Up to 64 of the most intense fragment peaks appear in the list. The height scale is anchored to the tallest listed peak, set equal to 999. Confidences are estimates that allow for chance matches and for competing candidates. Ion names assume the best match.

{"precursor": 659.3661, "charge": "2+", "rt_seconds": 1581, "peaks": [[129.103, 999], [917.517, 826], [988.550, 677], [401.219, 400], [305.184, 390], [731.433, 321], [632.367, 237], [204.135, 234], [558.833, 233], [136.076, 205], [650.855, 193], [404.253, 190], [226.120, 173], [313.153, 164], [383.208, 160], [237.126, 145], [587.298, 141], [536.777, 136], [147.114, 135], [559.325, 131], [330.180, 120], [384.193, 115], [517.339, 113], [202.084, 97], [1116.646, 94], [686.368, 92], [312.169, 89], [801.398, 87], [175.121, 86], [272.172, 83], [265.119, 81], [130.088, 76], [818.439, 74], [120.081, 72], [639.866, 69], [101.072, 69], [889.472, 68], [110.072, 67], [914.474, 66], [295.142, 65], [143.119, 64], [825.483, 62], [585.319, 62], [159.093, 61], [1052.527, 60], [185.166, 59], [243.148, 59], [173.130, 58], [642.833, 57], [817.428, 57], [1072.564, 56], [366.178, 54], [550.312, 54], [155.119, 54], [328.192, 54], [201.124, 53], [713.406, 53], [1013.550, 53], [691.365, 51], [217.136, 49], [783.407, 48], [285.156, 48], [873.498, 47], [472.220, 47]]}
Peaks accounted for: y1-18 129.103, y8 917.517, y9 988.550, b4 401.219, y3 305.184, y7 731.433, y6 632.367, y2 204.135, y10(2+) 558.833, precursor-17(2+) 650.855, y4 404.253, b3-17 313.153, b4-18 383.208, b5 587.298, y1 147.114, b3 330.180, b4-17 384.193, y5 517.339, b2 202.084, y10 1116.646, b6 686.368, b3-18 312.169, b7 801.398, y1-17 130.088, b8 914.474, immonium W 159.093, int. NK 243.148, int. VT-28 173.130, y10-17(2+) 550.312, int. VDI 328.192, int. VT 201.124, b9 1013.550, int. AWVD 472.220
Plausible peptides: {"SNKAWVDIVTGK": 0.99}
Theoretical neutral mass: 1316.7089 Da | Error: +6.7 ppm | Explained intensity: 74% | Cleavages seen: 10 of 11 | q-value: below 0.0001 | Residues whose order the peaks leave open: S1-N2

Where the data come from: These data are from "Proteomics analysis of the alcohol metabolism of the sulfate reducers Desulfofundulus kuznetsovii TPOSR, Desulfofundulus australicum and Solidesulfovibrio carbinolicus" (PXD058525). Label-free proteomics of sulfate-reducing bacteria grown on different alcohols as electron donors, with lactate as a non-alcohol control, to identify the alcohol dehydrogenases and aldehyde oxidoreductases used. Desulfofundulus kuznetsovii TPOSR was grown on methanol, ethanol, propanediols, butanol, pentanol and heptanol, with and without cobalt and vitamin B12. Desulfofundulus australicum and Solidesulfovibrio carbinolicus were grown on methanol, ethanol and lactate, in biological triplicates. Mid-exponential cells pelleted, sonicated, reduced (DTT), urea-denatured, acrylamide-alkylated, protein aggregation capture on magnetic beads, on-bead trypsin digestion, C8 cleanup; label-free nLC-MS/MS on Orbitrap Exploris 480. Experimental condition: material: cells; genotype: wild type; treatment: electron donor: ethanol; dose: 20 mM; medium: sulfate basal medium with cobalt and vitamin B12; time: mid-exponential phase. The digestion used trypsin. Instrument used: Orbitrap Exploris 480. Fragmentation used: HCD.